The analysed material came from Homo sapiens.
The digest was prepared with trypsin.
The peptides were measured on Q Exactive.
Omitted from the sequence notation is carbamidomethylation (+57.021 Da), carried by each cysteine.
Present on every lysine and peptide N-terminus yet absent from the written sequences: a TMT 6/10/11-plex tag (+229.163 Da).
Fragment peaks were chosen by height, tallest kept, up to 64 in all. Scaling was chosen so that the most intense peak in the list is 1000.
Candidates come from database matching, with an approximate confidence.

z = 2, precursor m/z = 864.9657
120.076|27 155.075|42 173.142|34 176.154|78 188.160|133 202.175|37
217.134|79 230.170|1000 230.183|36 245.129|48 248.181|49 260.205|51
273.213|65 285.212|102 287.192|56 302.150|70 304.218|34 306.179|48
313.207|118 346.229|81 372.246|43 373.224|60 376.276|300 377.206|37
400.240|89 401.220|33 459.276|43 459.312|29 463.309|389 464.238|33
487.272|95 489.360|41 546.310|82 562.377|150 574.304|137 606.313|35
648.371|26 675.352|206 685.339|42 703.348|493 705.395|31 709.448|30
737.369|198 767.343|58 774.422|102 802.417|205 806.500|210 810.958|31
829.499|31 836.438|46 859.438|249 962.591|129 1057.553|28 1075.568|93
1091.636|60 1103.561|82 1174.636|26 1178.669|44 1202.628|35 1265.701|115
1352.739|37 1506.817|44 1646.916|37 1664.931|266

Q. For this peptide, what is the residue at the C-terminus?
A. The residue is lysine (K).

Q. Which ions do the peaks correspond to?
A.
376.276: y1 +K
463.309: y2 +S
562.377: y3 +V
709.448: y4 +F
806.500: y5 +P
962.591: y7 +VG
1091.636: y8 +E
1178.669: y9 +S
1265.701: y10 +S
1352.739: y11 +S
377.206: b1 +M[Oxidation]
464.238: b2 +S
767.343: b5 +SSE
400.240: b2-CH4SO
487.272: b3-CH4SO
574.304: b4-CH4SO
703.348: b5-CH4SO
802.417: b6-CH4SO
859.438: b7-CH4SO
1103.561: b9-CH4SO
1202.628: b10-CH4SO
302.150: internal GPF
401.220: internal VGPF
230.170: intact tag

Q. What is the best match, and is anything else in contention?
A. M[Oxidation]SSSEVGPFVSK 0.99

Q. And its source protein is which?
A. Methylglutaconyl-CoA hydratase, mitochondrial (AUH, Q13825), residues 149 to 160.

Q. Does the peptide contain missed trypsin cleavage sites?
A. Missed cleavages: none.

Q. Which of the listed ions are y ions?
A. y1, y2, y3, y4, y5, y7, y8, y9, y10 and y11.